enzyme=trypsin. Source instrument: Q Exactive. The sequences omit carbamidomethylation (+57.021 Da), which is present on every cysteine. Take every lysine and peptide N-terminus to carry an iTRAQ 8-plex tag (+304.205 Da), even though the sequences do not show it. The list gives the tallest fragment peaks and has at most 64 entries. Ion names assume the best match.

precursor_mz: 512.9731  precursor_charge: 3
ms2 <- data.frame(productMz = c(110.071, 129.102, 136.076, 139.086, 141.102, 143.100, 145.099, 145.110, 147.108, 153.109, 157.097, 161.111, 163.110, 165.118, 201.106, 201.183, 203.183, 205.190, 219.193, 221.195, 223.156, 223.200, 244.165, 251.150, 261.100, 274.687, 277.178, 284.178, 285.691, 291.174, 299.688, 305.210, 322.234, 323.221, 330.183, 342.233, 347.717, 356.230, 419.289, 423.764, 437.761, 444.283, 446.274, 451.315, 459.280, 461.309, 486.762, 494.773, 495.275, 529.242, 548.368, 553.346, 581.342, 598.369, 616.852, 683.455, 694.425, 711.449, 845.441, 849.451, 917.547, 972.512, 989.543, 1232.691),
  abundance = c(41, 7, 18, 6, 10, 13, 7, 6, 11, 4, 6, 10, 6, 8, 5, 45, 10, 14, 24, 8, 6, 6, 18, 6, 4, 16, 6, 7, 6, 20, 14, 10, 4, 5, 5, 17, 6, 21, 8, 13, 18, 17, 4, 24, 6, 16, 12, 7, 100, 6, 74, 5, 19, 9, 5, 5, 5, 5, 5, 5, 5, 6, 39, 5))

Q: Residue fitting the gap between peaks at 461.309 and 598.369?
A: The distance between the peaks is 137.060, which fits the residue mass of histidine (H), 137.059.

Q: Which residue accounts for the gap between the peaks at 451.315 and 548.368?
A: That is a gap of 97.053, so it matches proline (P) (residue mass 97.053).

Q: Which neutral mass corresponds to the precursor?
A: In daltons, 1535.897, from (m/z − 1.00728) × 3.

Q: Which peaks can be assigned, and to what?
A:
m/z 495.275: b5^2
m/z 548.368: y2
m/z 110.071: imm(H)
m/z 989.543: b5
m/z 451.315: y1
m/z 356.230: b3^2
m/z 291.174: b2-NH3^2
m/z 581.342: b2-NH3
m/z 136.076: imm(Y)
m/z 437.761: b4^2
m/z 461.309: b1
m/z 274.687: y2^2
m/z 299.688: b2^2
m/z 486.762: b5-NH3^2
m/z 305.210: tag ion
m/z 598.369: b2
m/z 223.156: internal-HL-CO
m/z 347.717: b3-NH3^2
m/z 972.512: b5-NH3
m/z 251.150: internal-HL
m/z 683.455: a3
m/z 711.449: b3
m/z 694.425: b3-NH3

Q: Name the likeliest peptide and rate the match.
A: RHLYDPK
Reliability: 99%

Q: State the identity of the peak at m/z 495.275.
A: The peak at m/z 495.275 is b5^2: the first 5 residues (RHLYD), charge 2+.